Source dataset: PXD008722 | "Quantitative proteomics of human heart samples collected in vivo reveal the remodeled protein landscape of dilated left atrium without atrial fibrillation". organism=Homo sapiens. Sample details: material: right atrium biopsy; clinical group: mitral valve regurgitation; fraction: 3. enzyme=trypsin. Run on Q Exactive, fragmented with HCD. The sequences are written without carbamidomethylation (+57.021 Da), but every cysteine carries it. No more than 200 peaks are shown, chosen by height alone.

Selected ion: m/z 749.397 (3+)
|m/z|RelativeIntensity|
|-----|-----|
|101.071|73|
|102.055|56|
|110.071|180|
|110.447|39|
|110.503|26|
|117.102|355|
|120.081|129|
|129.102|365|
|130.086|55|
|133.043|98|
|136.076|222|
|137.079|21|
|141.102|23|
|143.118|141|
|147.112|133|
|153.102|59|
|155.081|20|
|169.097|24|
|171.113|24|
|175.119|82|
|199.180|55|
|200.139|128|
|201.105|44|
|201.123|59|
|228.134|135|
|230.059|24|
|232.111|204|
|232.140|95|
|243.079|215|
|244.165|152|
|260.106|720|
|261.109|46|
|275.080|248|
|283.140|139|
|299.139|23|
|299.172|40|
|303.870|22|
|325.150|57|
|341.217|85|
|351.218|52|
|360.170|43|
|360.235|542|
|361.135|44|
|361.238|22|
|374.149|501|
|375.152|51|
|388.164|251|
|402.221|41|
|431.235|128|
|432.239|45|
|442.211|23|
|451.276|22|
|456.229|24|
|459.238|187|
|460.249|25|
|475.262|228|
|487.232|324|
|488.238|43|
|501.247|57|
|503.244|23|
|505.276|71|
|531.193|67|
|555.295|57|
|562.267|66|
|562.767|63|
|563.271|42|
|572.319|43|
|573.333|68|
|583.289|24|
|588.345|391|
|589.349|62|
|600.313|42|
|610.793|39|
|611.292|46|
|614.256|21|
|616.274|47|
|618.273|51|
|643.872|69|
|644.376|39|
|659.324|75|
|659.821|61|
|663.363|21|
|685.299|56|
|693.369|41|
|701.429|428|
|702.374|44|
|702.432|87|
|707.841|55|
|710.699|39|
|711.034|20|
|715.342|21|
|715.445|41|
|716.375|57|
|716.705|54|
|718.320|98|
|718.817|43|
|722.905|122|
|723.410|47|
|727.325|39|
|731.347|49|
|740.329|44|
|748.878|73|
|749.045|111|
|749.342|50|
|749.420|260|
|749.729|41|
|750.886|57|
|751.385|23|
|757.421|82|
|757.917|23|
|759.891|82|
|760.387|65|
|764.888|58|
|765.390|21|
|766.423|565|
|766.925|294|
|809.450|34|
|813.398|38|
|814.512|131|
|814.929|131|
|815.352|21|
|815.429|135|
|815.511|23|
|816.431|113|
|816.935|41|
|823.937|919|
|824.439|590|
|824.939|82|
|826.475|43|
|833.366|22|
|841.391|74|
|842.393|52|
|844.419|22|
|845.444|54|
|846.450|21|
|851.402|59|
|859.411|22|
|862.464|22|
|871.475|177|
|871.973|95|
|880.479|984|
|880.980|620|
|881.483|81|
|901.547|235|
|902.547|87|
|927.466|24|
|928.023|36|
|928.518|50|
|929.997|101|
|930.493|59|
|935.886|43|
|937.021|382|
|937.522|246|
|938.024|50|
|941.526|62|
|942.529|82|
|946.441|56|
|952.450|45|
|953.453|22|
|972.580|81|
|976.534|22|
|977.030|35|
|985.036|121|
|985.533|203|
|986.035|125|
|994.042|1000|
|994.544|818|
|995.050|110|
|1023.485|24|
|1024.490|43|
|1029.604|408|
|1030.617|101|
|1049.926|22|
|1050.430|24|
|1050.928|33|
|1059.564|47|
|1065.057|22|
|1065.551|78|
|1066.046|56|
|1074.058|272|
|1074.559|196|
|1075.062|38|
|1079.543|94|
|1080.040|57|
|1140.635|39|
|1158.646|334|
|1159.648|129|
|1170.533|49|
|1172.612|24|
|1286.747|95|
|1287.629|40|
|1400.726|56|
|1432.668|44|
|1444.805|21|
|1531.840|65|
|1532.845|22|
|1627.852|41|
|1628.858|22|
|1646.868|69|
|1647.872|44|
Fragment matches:
102.06 immonium E
129.10 y1-H2O
130.09 y1-NH3
133.04 immonium C(cam)
147.11 y1
200.14 internal NL-CO
201.12 internal SI
228.13 internal NL
232.11 a2
260.11 b2
261.11 b2 13C
275.08 internal CN
341.22 internal NLI
351.22 y6++
360.24 y3
361.14 internal DSGT
361.24 y3 13C
374.15 b3
375.15 b3 13C
388.16 internal CNL
451.28 y8++
459.24 a4
475.26 y4
487.23 b4
488.24 b4 13C
501.25 internal CNLI
572.32 a5
583.29 b5-NH3
588.35 y5
589.35 y5 13C
600.31 b5
643.87 y12++
644.38 y12++ 13C
701.43 y6
702.43 y6 13C
707.84 b14-H2O++
715.34 b6
716.38 y20+++
716.71 y20+++ 13C
722.91 y14++
723.41 y14++ 13C
757.42 y15-H2O++
757.92 y15-H2O++ 13C
766.42 y15++
766.93 y15++ 13C
814.51 y7
814.93 y16-H2O++
815.43 y16-H2O++ 13C
823.94 y16++
824.44 y16++ 13C
824.94 y16++ 13C2
841.39 b8-H2O
842.39 b8-H2O 13C
871.48 y17-H2O++
871.97 y17-H2O++ 13C
880.48 y17++
880.98 y17++ 13C
881.48 y17++ 13C2
901.55 y8
902.55 y8 13C
928.02 y18-H2O++
928.52 y18-H2O++ 13C
937.02 y18++
937.52 y18++ 13C
938.02 y18++ 13C2
972.58 y9
985.04 y19-H2O++
985.53 y19-NH3++
986.04 y19-NH3++ 13C
994.04 y19++
994.54 y19++ 13C
995.05 y19++ 13C2
1029.60 y10
1065.06 y20-H2O++
1065.55 y20-NH3++
1066.05 y20-NH3++ 13C
1074.06 y20++
1074.56 y20++ 13C
1075.06 y20++ 13C2
1140.64 y11-H2O
1158.65 y11
1159.65 y11 13C
1286.75 y12
1432.67 b14
1444.81 y14
1531.84 y15
1532.85 y15 13C
1646.87 y16
1647.87 y16 13C
Matches:
1. VCNLIDSGTKEGASILLDGRK - confident, 99%
Modified residues: only the fixed ones
Chemical formula: C94H164N28O33S
Calculated monoisotopic mass: 2245.1736 Da
Cleavages seen: 18 of 20
Protein: Methylmalonate-semialdehyde/malonate-semialdehyde dehydrogenase [acylating], mitochondrial (ALDH6A1, Q02252)
Protein positions: 367-387
Protein's organism: Homo sapiens
Observed mass: 2245.169 Da
Order not shown by the fragments: G8-T9, G19-R20